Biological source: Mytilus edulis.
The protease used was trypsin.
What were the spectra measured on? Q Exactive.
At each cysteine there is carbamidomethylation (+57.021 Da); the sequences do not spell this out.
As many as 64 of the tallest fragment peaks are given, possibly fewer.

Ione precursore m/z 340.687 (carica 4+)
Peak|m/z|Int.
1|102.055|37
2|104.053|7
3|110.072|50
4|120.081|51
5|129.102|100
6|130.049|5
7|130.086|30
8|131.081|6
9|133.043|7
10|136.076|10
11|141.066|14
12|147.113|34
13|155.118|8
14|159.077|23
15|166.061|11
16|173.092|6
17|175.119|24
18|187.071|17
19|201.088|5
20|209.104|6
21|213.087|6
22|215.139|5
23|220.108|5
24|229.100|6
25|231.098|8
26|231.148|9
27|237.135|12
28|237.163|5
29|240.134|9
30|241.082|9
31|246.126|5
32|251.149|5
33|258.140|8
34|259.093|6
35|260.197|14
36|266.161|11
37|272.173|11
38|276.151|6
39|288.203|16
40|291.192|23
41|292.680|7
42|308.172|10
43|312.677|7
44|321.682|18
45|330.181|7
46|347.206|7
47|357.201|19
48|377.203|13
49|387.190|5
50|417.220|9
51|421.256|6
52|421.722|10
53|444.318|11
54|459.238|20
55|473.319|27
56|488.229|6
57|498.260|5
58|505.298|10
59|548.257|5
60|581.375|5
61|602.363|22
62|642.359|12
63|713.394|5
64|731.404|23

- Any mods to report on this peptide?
  None to report.

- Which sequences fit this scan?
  {"KFAEEIHKTEK": "99%"}

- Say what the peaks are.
  y1 = 147.113, y3 = 377.203, y4 = 505.298, y5 = 642.359, y5^2 = 321.682, b3 = 347.206, y1-H2O = 129.102, y1-NH3 = 130.086, y5-H2O^2 = 312.677, y8-H2O^2 = 498.260, b3-NH3 = 330.181, imm(E) = 102.055, imm(H) = 110.072, imm(F) = 120.081

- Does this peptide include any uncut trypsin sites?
  2 found, after K1 and K8.

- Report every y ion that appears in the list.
  y1, y3, y4 and y5.